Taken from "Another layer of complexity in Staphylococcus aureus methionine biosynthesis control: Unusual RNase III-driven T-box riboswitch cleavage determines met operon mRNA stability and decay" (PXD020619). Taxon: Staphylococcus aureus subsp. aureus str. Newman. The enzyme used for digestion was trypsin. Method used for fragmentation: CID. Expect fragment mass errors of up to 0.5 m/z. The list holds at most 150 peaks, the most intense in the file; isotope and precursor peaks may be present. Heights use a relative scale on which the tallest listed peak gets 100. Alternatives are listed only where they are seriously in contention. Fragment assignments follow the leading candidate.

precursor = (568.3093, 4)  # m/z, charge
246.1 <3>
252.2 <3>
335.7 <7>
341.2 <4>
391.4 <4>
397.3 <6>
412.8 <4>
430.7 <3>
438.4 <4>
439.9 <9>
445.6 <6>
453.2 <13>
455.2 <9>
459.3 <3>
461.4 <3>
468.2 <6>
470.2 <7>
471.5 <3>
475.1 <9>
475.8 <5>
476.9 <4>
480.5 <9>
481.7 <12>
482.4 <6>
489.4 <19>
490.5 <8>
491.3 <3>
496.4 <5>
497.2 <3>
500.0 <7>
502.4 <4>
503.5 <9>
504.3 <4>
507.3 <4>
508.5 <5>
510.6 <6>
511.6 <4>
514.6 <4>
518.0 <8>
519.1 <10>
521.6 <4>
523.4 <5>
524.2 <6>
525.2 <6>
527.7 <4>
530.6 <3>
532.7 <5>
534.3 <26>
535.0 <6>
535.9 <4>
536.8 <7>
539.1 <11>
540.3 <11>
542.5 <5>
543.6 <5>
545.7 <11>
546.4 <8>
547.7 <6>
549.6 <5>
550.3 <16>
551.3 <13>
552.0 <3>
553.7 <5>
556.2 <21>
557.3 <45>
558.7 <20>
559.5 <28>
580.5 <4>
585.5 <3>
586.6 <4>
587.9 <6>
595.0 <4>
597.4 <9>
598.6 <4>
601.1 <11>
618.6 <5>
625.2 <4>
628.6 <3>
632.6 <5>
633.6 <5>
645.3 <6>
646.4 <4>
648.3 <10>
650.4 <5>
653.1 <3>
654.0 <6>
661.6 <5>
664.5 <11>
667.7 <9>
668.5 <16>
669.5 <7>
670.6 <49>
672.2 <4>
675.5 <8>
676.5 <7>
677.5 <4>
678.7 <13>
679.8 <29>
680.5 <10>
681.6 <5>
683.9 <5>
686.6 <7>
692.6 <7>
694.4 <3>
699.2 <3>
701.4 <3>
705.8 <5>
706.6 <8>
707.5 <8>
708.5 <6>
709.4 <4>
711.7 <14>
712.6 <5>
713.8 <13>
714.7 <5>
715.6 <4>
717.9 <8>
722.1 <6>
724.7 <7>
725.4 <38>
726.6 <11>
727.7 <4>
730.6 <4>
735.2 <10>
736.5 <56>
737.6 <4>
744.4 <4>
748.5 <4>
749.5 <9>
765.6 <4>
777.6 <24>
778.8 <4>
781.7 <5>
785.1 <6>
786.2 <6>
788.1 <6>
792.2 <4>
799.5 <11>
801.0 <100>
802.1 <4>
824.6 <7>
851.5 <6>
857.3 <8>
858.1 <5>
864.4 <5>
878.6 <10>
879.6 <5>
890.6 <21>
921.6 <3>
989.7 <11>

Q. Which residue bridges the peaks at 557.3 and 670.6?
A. Here the gap is 113.3, a match for leucine or isoleucine (L/I) with its residue mass of 113.1.

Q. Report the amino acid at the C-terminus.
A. K (lysine).

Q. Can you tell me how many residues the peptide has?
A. It has 19 residues.

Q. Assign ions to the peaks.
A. {"801.0": "b13 2+", "736.5": "b12 2+", "670.6": "y6", "557.3": "y5", "711.7": "y12 2+", "799.5": "y7", "341.2": "y3"}

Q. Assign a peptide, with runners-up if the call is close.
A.
  MIEIEK[+8.0142]PR[+10.0083]IETIEISEDAK[+8.0142] (confidence 99%)

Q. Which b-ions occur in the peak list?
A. b12 and b13.

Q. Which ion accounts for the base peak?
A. Ion: b13 2+. m/z: 801.0. Corresponds to the first 13 residues (MIEIEKPRIETIE), charge 2+.

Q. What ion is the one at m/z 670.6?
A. The peak at m/z 670.6 comes from y6, that is, the last 6 residues (ISEDAK), charge 1+.